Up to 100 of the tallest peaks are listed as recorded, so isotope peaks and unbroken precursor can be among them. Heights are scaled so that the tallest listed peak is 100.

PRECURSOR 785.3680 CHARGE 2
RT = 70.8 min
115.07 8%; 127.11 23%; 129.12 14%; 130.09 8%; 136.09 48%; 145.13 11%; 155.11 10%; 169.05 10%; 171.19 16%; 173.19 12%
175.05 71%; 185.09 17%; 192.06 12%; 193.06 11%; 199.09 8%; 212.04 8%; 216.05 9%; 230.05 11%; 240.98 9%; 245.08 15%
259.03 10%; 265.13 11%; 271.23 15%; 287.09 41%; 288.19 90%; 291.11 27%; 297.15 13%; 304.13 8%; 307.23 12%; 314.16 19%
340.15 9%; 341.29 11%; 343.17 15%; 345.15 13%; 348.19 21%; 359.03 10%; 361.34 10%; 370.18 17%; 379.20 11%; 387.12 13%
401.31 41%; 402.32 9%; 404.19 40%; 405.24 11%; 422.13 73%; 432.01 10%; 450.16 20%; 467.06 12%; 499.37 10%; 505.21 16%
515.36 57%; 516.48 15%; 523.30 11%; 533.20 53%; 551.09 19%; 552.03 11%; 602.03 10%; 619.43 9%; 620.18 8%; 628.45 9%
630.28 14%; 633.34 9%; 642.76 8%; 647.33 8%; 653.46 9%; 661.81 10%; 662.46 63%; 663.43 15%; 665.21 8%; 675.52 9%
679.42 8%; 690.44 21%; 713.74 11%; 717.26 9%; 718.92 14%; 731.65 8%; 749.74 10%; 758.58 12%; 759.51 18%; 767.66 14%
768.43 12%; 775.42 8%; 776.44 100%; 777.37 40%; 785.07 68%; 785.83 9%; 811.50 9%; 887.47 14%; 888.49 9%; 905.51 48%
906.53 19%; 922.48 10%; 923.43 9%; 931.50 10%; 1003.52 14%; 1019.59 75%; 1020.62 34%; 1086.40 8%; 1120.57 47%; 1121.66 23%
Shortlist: {"DGGGYTNENFNILR": "99%"}
Molecular formula: C67H100N20O24; Theoretical neutral mass: 1568.7219 Da; Error: -0.3 ppm; Intensity explained: 49%; Bonds covered: 11 of 13; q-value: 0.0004
Marked peaks: 175.05 -> y(1), 288.19 -> y(2), 401.31 -> y(3), 515.36 -> y(4), 662.46 -> y(5), 905.51 -> y(7), 1019.59 -> y(8), 1120.57 -> y(9), 173.19 -> b(2), 230.05 -> b(3), 287.09 -> b(4), 450.16 -> b(5), 551.09 -> b(6), 665.21 -> b(7), 271.23 -> y(2)-NH3, 887.47 -> y(7)-H2O, 155.11 -> b(2)-H2O, 212.04 -> b(3)-H2O, 533.20 -> b(6)-H2O, 647.33 -> b(7)-H2O, 145.13 -> a(2), 259.03 -> a(4), 422.13 -> a(5), 523.30 -> a(6), 136.09 -> immonium Y, 402.32 -> y(3) M+1, 516.48 -> y(4) M+1, 663.43 -> y(5) M+1, 906.53 -> y(7) M+1, 1020.62 -> y(8) M+1, 1121.66 -> y(9) M+1

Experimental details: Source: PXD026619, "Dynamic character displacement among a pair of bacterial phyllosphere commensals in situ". Species in the dataset: Rhizobium sp. Leaf68 and Sphingomonas sp. Leaf257. Enzyme used for proteolysis: trypsin. Instrument: Orbitrap Fusion, HCD. Fragment tolerance: 0.5 m/z.